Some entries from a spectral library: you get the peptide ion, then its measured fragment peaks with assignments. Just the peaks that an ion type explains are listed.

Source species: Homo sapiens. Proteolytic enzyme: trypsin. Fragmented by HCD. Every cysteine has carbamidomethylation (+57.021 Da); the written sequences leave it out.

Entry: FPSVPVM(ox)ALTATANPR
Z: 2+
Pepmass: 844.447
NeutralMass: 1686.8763
mass_to_charge: [120.081, 175.118, 217.133, 245.127, 266.149, 284.159, 314.149, 332.160, 403.235, 413.218, 431.228, 629.334, 678.862, 730.379, 812.446, 914.493, 1043.506, 1061.542, 1193.656, 1257.662, 1443.743]
y: [97, 46, 119, 133, 79, 91, 268, 154, 215, 417, 222, 425, 80, 109, 190, 89, 96, 165, 405, 999, 52]
annotation: ["immonium F", "y1", "a2", "b2", "int(PSV-H2O)", "int(PSV)", "b3-H2O", "b3", "a4", "b4-H2O", "b4", "y6", "y13++", "y7", "precursor-CH4SO++", "y9", "y10-H2O", "y10", "y12-CH4SO", "y12", "y14"]
How sure: very strong

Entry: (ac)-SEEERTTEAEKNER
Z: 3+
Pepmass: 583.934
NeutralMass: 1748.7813
mass_to_charge: [102.055, 175.119, 231.097, 241.081, 259.092, 273.652, 373.691, 418.204, 497.905, 546.298, 577.931, 673.328, 675.342, 681.830, 737.347, 737.846, 746.356, 801.876, 810.876, 857.351, 875.417, 986.407, 1004.418, 1057.427]
y: [392, 103, 275, 285, 76, 54, 121, 227, 60, 274, 876, 45, 189, 180, 153, 165, 999, 85, 274, 73, 54, 59, 92, 55]
annotation: ["a1", "y1", "a2", "b2-H2O", "b2", "y4++", "y6++", "y3", "y12+++", "y4", "precursor-H2O+++", "y11-NH3++", "y5", "y11++", "y12-H2O++", "y12-NH3++", "y12++", "y13-H2O++", "y13++", "b7-H2O", "y7", "b8-H2O", "b8", "b9-H2O"]
How sure: very strong

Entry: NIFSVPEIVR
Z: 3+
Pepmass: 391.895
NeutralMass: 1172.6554
mass_to_charge: [120.082, 175.120, 199.109, 200.141, 207.115, 217.099, 227.104, 228.136, 235.109, 257.163, 274.190, 298.185, 307.190, 358.180, 375.207, 387.274, 444.229, 462.238, 498.306, 516.319, 543.299, 596.350, 613.372, 712.442, 799.474]
y: [223, 321, 175, 892, 60, 100, 214, 430, 128, 93, 250, 159, 856, 52, 168, 783, 208, 72, 188, 786, 65, 47, 999, 62, 75]
annotation: ["immonium F", "y1", "int(PE-CO)", "a2", "int(FS-CO)", "int(FS-H2O)", "int(PE)", "b2", "int(FS)", "y2-NH3", "y2", "y5-H2O++", "y5++", "b3-NH3", "b3", "y3", "b4-H2O", "b4", "y4-H2O", "y4", "b5-H2O", "y5-NH3", "y5", "y6", "y7"]
How sure: very strong

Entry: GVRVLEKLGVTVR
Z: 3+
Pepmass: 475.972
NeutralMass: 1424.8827
mass_to_charge: [129.104, 157.099, 158.094, 171.115, 173.131, 175.121, 201.126, 240.137, 257.164, 258.147, 274.191, 296.175, 313.202, 358.213, 375.240, 412.272, 439.290, 448.296, 474.311, 497.362, 514.309, 525.358, 531.332, 626.406, 644.418, 654.402, 772.514, 782.499]
y: [484, 34, 12, 25, 32, 104, 31, 106, 30, 37, 21, 29, 61, 39, 158, 53, 78, 95, 118, 63, 22, 167, 999, 145, 404, 503, 55, 340]
annotation: ["a2", "b2", "y1-NH3", "int(LG)", "int(VT-CO)", "y1", "int(VT)", "int(EK-H2O)", "y2-NH3", "int(EK)", "y2", "b3-NH3", "b3", "y3-NH3", "y3", "b4", "b8-H2O++", "b8++", "y4", "a5", "y5-NH3", "b5", "y5", "y6-H2O", "y6", "b6", "y7", "b7"]
How sure: very strong